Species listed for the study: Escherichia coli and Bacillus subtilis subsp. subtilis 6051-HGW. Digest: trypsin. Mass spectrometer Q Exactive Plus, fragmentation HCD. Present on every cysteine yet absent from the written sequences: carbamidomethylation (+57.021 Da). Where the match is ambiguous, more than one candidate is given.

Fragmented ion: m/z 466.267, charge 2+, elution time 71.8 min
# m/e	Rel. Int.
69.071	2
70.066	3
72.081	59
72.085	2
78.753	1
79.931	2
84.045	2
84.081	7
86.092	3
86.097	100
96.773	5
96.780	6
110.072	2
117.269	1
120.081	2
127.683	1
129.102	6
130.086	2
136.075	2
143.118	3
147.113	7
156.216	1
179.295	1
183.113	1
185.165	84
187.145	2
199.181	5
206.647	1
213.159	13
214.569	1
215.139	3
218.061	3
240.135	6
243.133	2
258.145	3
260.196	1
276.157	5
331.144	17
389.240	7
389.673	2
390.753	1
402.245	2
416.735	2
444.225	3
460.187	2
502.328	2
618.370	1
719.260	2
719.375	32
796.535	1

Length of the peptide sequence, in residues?
Residues: 8.

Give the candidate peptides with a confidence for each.
VIGCLLEK
P(correct): 0.99

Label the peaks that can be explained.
{"72.081": "immonium V", "84.045": "immonium E-H2O", "84.081": "immonium K-NH3", "86.097": "immonium L/I", "129.102": "y1-H2O", "130.086": "y1-NH3", "147.113": "y1", "185.165": "a2", "213.159": "b2", "215.139": "internal-LE-CO", "218.061": "internal-GC", "243.133": "internal-LE", "258.145": "y2-H2O", "276.157": "y2", "331.144": "internal-IGC", "389.240": "y3", "416.735": "y7^2+", "444.225": "internal-IGCL", "502.328": "y4", "719.375": "y6"}

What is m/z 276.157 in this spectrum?
That peak, m/z 276.157, is y2: the last 2 residues (EK), charge 1+.

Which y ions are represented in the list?
y1, y2, y3, y4, y6 and y7.

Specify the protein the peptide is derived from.
UPF0502 protein YceH (yceH, Q8X8M9, Escherichia coli), residues 12 to 19.